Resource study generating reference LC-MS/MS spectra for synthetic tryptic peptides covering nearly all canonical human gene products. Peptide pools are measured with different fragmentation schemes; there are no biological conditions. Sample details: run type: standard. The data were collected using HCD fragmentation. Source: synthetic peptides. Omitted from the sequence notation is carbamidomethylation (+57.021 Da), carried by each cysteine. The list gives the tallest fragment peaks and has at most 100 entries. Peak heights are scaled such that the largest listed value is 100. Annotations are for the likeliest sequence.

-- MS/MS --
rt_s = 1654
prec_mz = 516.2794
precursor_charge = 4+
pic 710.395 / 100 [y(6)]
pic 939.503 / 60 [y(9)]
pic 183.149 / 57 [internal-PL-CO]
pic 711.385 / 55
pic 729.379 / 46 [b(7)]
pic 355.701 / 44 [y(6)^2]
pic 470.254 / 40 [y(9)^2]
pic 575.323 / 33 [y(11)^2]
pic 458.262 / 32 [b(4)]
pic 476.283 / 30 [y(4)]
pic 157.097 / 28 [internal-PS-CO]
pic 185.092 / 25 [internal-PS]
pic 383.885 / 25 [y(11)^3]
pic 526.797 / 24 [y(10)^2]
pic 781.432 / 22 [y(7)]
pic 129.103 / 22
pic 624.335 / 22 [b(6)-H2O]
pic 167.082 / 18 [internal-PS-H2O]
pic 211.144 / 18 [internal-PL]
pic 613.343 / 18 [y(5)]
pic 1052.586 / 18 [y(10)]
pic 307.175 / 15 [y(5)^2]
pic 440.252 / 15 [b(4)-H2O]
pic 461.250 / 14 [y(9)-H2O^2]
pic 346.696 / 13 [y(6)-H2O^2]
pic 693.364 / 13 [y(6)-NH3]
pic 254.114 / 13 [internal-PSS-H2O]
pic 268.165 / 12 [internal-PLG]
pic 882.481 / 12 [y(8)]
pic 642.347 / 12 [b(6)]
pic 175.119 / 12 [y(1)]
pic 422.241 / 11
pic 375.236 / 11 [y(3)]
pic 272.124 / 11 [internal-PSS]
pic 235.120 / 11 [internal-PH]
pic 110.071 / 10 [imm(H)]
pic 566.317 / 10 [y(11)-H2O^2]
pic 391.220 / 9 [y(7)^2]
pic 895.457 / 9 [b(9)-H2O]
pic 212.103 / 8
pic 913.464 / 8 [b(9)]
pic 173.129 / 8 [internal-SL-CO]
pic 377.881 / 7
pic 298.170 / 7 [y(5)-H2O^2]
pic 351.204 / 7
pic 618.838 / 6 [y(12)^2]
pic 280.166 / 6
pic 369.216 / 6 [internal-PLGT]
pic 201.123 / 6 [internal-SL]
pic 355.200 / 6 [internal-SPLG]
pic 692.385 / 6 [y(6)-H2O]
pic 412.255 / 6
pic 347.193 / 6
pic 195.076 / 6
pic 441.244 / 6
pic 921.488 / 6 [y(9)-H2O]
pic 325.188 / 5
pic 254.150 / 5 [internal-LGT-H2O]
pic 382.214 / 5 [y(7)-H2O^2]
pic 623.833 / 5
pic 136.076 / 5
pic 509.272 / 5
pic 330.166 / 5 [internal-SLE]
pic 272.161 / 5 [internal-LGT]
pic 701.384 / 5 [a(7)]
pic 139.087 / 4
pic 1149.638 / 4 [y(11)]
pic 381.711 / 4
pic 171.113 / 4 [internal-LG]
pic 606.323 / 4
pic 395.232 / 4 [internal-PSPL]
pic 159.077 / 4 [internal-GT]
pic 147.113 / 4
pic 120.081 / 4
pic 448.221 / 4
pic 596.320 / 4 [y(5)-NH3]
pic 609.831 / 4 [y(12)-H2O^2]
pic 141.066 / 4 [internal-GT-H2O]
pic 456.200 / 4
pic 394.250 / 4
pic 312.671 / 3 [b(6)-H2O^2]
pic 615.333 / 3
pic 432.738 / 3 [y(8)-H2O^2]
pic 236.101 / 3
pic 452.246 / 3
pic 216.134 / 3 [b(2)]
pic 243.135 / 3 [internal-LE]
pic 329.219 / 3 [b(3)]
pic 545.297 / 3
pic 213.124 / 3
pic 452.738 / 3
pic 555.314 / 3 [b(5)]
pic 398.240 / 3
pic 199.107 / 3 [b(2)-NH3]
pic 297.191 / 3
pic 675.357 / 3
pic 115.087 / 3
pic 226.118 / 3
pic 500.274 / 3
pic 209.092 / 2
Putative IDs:
- KSLEPSSPSPLGTAPHTSLR - almost certain, 99%
Modified residues: none
Molecular formula: C89H148N26O30
Mass error: +1.5 ppm
Observed mass: 2061.088 Da
Order taken from the database: K1-S2, S18-L19